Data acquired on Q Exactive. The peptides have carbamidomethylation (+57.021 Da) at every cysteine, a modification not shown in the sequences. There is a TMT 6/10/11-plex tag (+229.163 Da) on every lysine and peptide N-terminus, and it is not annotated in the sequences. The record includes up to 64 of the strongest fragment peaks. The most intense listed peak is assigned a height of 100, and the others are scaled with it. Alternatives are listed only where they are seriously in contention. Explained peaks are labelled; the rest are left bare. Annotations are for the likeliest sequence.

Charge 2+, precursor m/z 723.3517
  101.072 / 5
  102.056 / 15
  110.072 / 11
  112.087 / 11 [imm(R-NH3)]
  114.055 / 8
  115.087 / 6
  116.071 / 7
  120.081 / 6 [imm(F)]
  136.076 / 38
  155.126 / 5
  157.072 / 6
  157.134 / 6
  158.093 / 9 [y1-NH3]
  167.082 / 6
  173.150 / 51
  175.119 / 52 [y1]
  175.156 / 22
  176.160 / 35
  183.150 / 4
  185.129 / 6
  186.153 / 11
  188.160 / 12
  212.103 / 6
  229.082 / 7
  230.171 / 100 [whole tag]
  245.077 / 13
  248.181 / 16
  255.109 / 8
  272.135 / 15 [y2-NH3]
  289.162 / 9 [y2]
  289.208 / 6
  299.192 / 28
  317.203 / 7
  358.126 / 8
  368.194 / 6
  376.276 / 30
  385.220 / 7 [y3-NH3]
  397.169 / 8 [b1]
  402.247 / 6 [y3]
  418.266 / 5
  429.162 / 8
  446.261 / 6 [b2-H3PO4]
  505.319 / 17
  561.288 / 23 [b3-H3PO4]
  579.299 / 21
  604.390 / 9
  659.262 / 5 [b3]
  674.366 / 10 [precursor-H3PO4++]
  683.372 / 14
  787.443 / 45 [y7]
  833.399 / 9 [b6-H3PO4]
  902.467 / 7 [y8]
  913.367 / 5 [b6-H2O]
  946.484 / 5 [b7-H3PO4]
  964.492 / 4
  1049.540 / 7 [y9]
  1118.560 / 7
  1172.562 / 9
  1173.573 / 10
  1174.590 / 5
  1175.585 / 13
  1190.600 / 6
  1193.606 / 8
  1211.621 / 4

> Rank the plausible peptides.
S(+79.97)FDGNTLLNR [0.99]

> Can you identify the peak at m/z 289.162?
The peak at m/z 289.162 is the ion y2, which here means the last 2 residues (NR), charge 1+.

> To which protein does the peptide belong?
Tyrosine-protein phosphatase non-receptor type 12 (PTPN12, Q05209), residues 449 to 458.